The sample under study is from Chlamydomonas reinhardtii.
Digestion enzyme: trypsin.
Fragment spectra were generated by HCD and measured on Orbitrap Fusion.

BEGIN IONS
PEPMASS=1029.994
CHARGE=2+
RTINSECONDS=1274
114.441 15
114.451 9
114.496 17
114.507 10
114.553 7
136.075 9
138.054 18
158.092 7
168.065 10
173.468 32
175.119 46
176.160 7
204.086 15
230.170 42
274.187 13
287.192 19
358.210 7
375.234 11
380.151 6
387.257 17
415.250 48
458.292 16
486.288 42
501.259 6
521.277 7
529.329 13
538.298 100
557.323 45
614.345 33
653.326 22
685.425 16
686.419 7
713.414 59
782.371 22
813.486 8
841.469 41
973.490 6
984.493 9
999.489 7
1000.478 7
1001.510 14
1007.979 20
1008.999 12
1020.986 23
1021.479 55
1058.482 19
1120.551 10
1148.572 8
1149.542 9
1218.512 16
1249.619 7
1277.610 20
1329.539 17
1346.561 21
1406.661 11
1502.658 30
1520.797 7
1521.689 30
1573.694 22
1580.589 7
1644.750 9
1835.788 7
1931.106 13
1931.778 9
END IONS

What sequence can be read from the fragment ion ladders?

Converting the precursor at m/z 1029.994 (2+) to neutral mass gives 2057.973 Da.

y series | from C-terminus | start H2O + H+ (19.018):
y1 175.119: +156.101 = R
y2 274.187: +99.068 = V
y3 375.234: +101.047 = T
y4 538.298: +163.064 = Y
y5 653.326: +115.028 = D
y6 782.371: +129.045 = E
y8 1058.482: +276.111 = possibly E + F (order not shown)
y9 1218.512: +160.030 = C(+57.02)
y10 1346.561: +128.049 = Q
y ion 1502.658: +156.097 = possibly R, or G + V (order not shown)
y ion 1573.694: +71.036 = A
y ion 1644.750: +71.056 = A
Gap between the last y ion and the whole peptide (MH+): 414.23 = possibly A + N, or G + Q, after taking off the terminal +229.16 (order not shown)

Here is the b series, read from the N-terminus and starting from a proton (1.007):
b1 287.192: +286.185 = G with the terminal +229.16
b2 415.250: +128.058 = Q
b3 486.288: +71.038 = A
b4 557.323: +71.035 = A
b5 614.345: +57.022 = G
b6 713.414: +99.069 = V
b7 841.469: +128.055 = Q
b8 1001.510: +160.041 = C(+57.02)
b9 1148.572: +147.062 = F
b10 1277.610: +129.038 = E
b11 1406.661: +129.051 = E
b12 1521.689: +115.028 = D

Matched peptide: [TMT6plex]-GQAAGVQC[Carbamidomethyl]FEEDYTVR. Calculated mass: 2057.968 Da.

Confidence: high, 99%
Interpreted peaks: [(538.298, "y4"), (713.414, "b6"), (1021.479, "precursor-NH3^2+"), (415.250, "b2"), (175.119, "y1"), (557.323, "b4"), (230.170, "whole tag"), (486.288, "b3"), (841.469, "b7"), (614.345, "b5"), (1521.689, "b12"), (1502.658, "y12"), (1020.986, "precursor-H2O^2+"), (1573.694, "y13"), (653.326, "y5"), (782.371, "y6"), (1346.561, "y10"), (1277.610, "b10"), (1058.482, "y8"), (287.192, "b1"), (387.257, "a2"), (1329.539, "y10-NH3"), (1218.512, "y9"), (458.292, "a3"), (1001.510, "b8"), (529.329, "a4"), (274.187, "y2"), (375.234, "y3"), (1406.661, "b11"), (136.075, "immonium Y"), (1644.750, "y14"), (1148.572, "b9"), (521.277, "y4-NH3"), (158.092, "y1-NH3"), (1249.619, "a10"), (358.210, "y3-NH3")]